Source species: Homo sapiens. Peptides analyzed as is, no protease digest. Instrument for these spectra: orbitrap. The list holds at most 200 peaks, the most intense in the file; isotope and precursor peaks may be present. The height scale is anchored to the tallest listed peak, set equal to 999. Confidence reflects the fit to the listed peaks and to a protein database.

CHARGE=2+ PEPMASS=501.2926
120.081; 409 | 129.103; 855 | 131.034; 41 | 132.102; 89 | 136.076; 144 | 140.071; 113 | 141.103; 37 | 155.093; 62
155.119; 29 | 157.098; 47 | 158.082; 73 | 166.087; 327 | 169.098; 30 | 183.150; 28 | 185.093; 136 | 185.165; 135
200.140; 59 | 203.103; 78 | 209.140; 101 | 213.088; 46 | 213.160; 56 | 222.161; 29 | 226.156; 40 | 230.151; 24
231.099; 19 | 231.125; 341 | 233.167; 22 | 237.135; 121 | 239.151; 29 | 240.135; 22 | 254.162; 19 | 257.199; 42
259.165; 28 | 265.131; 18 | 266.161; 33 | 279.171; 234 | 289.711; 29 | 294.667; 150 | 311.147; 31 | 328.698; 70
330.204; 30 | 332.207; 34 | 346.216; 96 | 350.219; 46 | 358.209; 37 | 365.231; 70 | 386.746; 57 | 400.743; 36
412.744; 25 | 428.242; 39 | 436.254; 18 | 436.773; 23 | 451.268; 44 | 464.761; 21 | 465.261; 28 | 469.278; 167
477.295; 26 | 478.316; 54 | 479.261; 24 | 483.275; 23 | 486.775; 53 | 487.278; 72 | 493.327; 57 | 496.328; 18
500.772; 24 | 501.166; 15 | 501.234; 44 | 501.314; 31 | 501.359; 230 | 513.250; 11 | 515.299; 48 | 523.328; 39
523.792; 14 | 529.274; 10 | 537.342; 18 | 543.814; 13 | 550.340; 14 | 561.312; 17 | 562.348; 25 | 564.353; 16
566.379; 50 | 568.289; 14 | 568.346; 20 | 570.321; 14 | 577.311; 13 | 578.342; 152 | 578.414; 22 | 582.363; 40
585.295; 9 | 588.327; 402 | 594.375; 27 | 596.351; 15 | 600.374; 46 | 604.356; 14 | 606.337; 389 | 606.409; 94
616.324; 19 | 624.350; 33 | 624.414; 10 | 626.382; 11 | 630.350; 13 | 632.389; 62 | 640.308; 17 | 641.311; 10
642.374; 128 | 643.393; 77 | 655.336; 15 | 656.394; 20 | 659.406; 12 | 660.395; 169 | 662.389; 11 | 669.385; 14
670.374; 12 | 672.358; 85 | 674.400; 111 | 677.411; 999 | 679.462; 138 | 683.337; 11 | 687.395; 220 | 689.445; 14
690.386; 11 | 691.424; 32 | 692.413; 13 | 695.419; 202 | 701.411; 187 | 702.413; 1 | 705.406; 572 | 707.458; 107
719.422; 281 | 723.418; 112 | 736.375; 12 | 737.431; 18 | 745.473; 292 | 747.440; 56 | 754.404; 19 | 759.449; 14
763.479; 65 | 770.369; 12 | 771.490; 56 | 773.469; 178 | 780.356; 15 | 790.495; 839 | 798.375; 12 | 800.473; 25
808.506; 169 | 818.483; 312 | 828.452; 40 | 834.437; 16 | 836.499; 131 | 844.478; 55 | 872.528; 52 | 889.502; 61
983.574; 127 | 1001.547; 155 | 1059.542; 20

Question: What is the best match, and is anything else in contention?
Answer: ETKKHVLF, probability 99%

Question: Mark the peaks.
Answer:
b6-H2O 705.406
immonium F 120.081
b5-H2O 606.337
y1 166.087
b7-H2O 818.483
y2 279.171
a6 695.419
a7 808.506
b4-H2O 469.278
b7 836.499
b6 723.418
a2 203.103
y5 643.393
int(KHV) 365.231
int(KKHV) 493.327
y6 771.490
int(KHVL) 478.316
y4 515.299
int(HVL) 350.219
b2-H2O 213.088
b5 624.350
y7^2 436.773
b2 231.099
a5 596.351

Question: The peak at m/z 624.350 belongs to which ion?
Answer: At m/z 624.350: b5, corresponding to the first 5 residues (ETKKH), charge 1+.

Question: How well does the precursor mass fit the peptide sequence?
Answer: Error +0.1 ppm vs. calculated m/z 501.2926.